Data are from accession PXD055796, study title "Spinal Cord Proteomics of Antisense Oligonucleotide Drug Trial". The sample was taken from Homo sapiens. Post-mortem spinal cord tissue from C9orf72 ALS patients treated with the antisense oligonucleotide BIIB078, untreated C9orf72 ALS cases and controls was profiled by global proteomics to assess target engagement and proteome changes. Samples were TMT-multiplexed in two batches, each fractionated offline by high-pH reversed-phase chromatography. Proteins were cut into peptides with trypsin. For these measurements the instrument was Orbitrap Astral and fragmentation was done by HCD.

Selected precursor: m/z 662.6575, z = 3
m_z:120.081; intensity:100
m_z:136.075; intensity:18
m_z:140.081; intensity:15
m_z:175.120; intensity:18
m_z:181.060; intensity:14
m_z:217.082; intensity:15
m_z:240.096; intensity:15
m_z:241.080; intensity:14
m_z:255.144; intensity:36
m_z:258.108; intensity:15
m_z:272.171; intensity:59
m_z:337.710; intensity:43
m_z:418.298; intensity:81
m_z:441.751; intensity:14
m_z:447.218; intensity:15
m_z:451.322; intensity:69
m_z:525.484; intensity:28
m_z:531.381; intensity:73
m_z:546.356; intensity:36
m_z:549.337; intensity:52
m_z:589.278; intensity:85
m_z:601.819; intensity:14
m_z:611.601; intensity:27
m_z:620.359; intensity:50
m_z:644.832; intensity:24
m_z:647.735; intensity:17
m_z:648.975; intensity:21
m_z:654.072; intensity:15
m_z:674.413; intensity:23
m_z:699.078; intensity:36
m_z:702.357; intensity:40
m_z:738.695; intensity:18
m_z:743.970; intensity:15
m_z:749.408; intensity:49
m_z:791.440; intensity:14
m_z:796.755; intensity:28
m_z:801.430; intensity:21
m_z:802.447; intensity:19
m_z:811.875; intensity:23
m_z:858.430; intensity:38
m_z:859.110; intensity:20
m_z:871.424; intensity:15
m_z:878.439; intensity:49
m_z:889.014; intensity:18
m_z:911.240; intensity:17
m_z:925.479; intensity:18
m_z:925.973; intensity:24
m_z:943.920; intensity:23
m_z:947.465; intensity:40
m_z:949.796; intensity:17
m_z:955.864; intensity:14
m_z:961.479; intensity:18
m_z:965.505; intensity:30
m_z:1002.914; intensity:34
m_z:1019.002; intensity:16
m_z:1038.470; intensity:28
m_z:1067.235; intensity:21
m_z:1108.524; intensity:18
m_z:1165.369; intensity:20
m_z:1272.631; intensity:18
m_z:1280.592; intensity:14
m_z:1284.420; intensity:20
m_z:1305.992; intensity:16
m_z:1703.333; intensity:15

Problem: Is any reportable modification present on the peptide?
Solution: Yes, this peptide carries a TMTpro tag on the N-terminus and carbamidomethylation on C6.

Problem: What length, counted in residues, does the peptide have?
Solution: Peptide length = 14 residues.

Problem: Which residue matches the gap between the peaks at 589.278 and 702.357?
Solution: The peaks are 113.079 apart, matching leucine or isoleucine (L/I) with residue mass 113.084.

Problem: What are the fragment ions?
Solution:
175.12	y1 +R
272.17	y2 +P
589.28	y5 +GME
702.36	y6 +L
801.43	y7 +V
1108.52	y9 +C(+57.02)F
418.30	b1 +(+304.21)-I
620.36	b3 +SD
749.41	b4 +E
878.44	b5 +E
1038.47	b6 +C(+57.02)
255.14	y2-NH3
120.08	imm F

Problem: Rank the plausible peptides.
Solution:
1. (+304.21)-ISDEEC(+57.02)FVLGMEPR - 99%

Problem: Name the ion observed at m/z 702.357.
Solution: Ion: y6. m/z: 702.357. Corresponds to the last 6 residues (LGMEPR), charge 1+.